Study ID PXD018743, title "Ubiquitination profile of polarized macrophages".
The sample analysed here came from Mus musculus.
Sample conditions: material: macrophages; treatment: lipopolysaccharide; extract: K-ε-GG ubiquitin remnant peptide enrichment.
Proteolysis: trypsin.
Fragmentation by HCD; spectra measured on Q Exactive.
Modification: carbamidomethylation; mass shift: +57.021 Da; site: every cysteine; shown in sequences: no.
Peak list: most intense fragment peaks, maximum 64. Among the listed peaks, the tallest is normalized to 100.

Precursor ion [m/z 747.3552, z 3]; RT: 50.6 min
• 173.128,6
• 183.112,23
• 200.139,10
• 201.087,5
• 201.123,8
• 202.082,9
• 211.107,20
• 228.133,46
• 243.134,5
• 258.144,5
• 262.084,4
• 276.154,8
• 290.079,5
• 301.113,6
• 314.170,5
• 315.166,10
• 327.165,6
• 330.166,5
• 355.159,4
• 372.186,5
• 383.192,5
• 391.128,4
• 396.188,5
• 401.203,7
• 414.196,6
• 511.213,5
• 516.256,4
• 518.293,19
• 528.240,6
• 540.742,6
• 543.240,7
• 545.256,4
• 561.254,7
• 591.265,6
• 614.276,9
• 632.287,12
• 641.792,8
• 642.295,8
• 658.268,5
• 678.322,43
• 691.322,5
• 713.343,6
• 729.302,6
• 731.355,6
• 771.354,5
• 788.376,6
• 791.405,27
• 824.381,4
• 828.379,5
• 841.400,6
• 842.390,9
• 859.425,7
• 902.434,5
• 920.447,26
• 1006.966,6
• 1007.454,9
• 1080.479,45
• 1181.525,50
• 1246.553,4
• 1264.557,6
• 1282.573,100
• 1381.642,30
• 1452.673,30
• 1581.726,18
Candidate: INSGSSLEAVTTCELCK[GG]EK, probability 0.99
Theoretical neutral mass: 2239.0460 Da
Share of listed intensity explained: 84%
Bond coverage: 14 of 18
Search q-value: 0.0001
From protein: E3 ubiquitin-protein ligase MARCHF7 (Marchf7, Q9WV66)
Taxon: Mus musculus
Fragment ions:
• 173.128,6 "internal-SL-CO"
• 183.112,23 "internal-SL-H2O"
• 200.139,10 "a(2)"
• 201.087,5 "internal-EA"
• 201.123,8 "internal-SL"
• 202.082,9 "internal-NS"
• 211.107,20 "b(2)-NH3"
• 228.133,46 "b(2)"
• 243.134,5 "internal-LE"
• 258.144,5 "y(2)-H2O"
• 262.084,4 "internal-TC"
• 276.154,8 "y(2)"
• 290.079,5 "internal-CE"
• 301.113,6 "?"
• 314.170,5 "internal-LEA"
• 315.166,10 "b(3)"
• 327.165,6 "?"
• 330.166,5 "internal-SLE"
• 355.159,4 "b(4)-NH3"
• 372.186,5 "b(4)"
• 383.192,5 "?"
• 391.128,4 "internal-TCE"
• 396.188,5 "?"
• 401.203,7 "internal-SLEA"
• 414.196,6 "?"
• 511.213,5 "?"
• 516.256,4 "internal-LCK[GG]"
• 518.293,19 "y(3)"
• 528.240,6 "b(6)-H2O"
• 540.742,6 "y(7)^2+"
• 543.240,7 "?"
• 545.256,4 "?"
• 561.254,7 "?"
• 591.265,6 "y(8)^2+"
• 614.276,9 "?"
• 632.287,12 "?"
• 641.792,8 "y(9)^2+"
• 642.295,8 "y(9)^2+ 13C"
• 658.268,5 "?"
• 678.322,43 "y(4)"
• 691.322,5 "y(10)^2+"
• 713.343,6 "?"
• 729.302,6 "?"
• 731.355,6 "?"
• 771.354,5 "b(8)-NH3"
• 788.376,6 "b(8)"
• 791.405,27 "y(5)"
• 824.381,4 "?"
• 828.379,5 "?"
• 841.400,6 "b(9)-H2O"
• 842.390,9 "b(9)-NH3"
• 859.425,7 "?"
• 902.434,5 "y(6)-H2O"
• 920.447,26 "y(6)"
• 1006.966,6 "y(17)^2+"
• 1007.454,9 "?"
• 1080.479,45 "y(7)"
• 1181.525,50 "y(8)"
• 1246.553,4 "?"
• 1264.557,6 "y(9)-H2O"
• 1282.573,100 "y(9)"
• 1381.642,30 "y(10)"
• 1452.673,30 "y(11)"
• 1581.726,18 "y(12)"